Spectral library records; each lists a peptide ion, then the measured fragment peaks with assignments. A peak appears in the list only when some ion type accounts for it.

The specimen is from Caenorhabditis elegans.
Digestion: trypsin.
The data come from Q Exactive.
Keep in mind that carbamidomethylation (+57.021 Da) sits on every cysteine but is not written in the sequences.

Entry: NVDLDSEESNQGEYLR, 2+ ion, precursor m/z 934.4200
(175.119,9%) "y1"
(186.124,100%) "a2"
(214.119,62%) "b2"
(277.153,8%) "int YL"
(288.203,12%) "y2"
(329.145,84%) "b3"
(451.266,38%) "y3"
(637.334,58%) "y5"
(765.385,11%) "y6"
(879.436,19%) "y7"
(949.429,12%) "y8-NH3"
(966.461,65%) "y8"
(1095.502,35%) "y9"
(1096.508,44%) "y9 13C"
(1224.556,19%) "y10"
(1311.587,59%) "y11"
(1426.605,59%) "y12"
(1654.718,46%) "y14"
ID confidence: secure, 99%

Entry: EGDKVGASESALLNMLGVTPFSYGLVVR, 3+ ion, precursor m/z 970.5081
(228.134,5%) "int LN"
(258.146,3%) "int GVT"
(274.187,4%) "y2"
(341.217,3%) "int LLN"
(359.175,5%) "int LNM"
(507.229,5%) "b11-H2O 2+"
(511.251,5%) "b5-H2O"
(516.233,5%) "b11 2+"
(519.293,10%) "y9 2+"
(529.263,6%) "b5"
(543.362,7%) "y5"
(569.817,7%) "y10 2+"
(572.776,8%) "b12 2+"
(629.321,4%) "b13 2+"
(657.320,5%) "b7"
(677.835,4%) "b14-NH3 2+"
(686.337,10%) "b14 2+"
(706.426,6%) "y6"
(743.355,6%) "b15-NH3 2+"
(793.457,12%) "y7"
(828.408,3%) "b17-NH3 2+"
(940.527,7%) "y8"
(1031.464,9%) "b11"
(1037.578,100%) "y9"
(1138.625,63%) "y10"
(1144.551,12%) "b12"
(1237.691,16%) "y11"
(1257.636,8%) "b13"
(1276.716,4%) "y12-H2O"
(1294.715,69%) "y12"
(1371.679,4%) "b14"
(1407.797,18%) "y13"
(1652.889,5%) "y15"
ID confidence: secure, 99%